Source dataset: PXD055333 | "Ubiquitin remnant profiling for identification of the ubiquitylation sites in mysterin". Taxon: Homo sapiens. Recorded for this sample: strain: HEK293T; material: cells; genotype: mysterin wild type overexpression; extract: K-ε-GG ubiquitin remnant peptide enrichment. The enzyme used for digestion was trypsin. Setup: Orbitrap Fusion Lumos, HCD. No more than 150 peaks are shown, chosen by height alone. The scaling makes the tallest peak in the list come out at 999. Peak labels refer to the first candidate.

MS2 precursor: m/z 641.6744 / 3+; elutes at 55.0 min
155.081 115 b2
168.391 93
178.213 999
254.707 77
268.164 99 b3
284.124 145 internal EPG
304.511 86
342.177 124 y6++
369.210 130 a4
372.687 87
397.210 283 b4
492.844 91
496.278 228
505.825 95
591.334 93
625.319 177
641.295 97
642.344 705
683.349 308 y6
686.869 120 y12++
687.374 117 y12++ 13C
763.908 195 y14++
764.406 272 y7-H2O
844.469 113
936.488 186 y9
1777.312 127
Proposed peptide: GPLEPGPPK[GG]PGVPQEPGR
Probability correct: 0.90
Chemical formula: C85H135N25O26
Error: +0.2 ppm
Bonds covered: 6 of 17
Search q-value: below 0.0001
Species: Homo sapiens
Neutral mass: 1922.001 Da
Residues the ladder does not order: G1-P2, P5-G6, P7-K9, P10-V12, P13-R18